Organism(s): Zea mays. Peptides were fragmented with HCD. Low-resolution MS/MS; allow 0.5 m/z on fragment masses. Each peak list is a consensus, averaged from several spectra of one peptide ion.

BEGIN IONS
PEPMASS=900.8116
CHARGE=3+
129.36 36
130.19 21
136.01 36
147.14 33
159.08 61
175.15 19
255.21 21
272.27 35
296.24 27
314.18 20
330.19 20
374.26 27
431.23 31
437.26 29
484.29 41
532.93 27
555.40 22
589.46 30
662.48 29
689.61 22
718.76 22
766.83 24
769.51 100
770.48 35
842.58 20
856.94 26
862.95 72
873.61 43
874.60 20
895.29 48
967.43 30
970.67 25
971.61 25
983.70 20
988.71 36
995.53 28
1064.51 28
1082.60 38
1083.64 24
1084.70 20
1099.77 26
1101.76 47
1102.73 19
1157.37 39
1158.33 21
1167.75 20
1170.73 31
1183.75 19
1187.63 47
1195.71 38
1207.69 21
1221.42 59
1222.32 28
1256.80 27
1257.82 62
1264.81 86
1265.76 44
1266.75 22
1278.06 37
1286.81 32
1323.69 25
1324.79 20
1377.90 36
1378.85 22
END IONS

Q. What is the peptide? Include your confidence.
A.
1) DRPDLTAPESLQLYLDTRVEQLK (near certain, 99%)

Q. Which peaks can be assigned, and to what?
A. 136.01: Imm-Y | 147.14: y1 | 255.21: b2-NH3 | 272.27: b2 | 484.29: b4 | 589.46: b11-H2O 2+ | 662.48: b12 2+ | 689.61: y11 2+ | 769.51: b7 | 770.48: b7 iso1 | 862.95: y22 3+ | 873.61: y7 | 874.60: y7 iso1 | 895.29: p-H2O 3+ | 970.67: y8-H2O | 988.71: y8 | 995.53: b9 | 1082.60: b10 | 1083.64: b10 iso1 | 1101.76: y9 | 1102.73: y9 iso1 | 1157.37: b20 2+ | 1195.71: b11 | 1221.42: b21 2+ | 1264.81: y10 | 1265.76: y10 iso1 | 1278.06: b22 2+ | 1323.69: b12 | 1324.79: b12 iso1 | 1377.90: y11 | 1378.85: y11 iso1

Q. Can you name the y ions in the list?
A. y1, y7, y8, y9, y10, y11 and y22.

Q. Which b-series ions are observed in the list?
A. b2, b4, b7, b9, b10, b11, b12, b20, b21 and b22.